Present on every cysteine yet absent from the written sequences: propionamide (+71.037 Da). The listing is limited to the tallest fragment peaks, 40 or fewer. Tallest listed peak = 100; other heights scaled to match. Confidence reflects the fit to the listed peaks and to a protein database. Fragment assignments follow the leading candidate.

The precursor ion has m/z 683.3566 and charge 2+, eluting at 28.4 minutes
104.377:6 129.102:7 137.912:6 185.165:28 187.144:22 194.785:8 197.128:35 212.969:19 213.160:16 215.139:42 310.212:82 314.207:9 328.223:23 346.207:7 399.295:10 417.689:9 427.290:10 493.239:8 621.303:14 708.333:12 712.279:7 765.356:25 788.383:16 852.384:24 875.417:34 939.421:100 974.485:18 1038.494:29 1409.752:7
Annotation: y4 = 346.207, y5 = 493.239, y7 = 621.303, y8 = 708.333, y9 = 765.356, y10 = 852.384, y11 = 939.421, y12 = 1038.494, b2 = 215.139, b3 = 328.223, b4 = 427.290, y1-H2O = 129.102, y10-H2O²⁺ = 417.689, y11-CH4SO = 875.417, y12-CH4SO = 974.485, b2-H2O = 197.128, b3-H2O = 310.212, a2 = 187.144, a4 = 399.295, int(LV-CO) = 185.165, int(LV) = 213.160, int(TLV) = 314.207
Candidate peptides:
1. ITLVSSGSGAM(ox)GAAK: 99%
Modifications: oxidation on M11
Elemental formula: C56H100N16O21S
Precursor mass error: +1.2 ppm
Intensity explained: 89%
Source protein: Flotillin-1 (FLOT1, Q08DN8)
Position in protein: 378-392
Measured neutral mass: 1364.699 Da
Residues the ladder does not order: I1-T2, G9-A10, G12-K15

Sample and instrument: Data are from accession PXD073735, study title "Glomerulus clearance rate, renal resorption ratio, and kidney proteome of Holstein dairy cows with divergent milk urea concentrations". Origin (species): Bos taurus. Sample conditions: strain: German Holstein; material: kidney cortex and medulla; medium: total mixed ration, 15% crude protein. The digestion used trypsin. Which instrument? Q Exactive HF.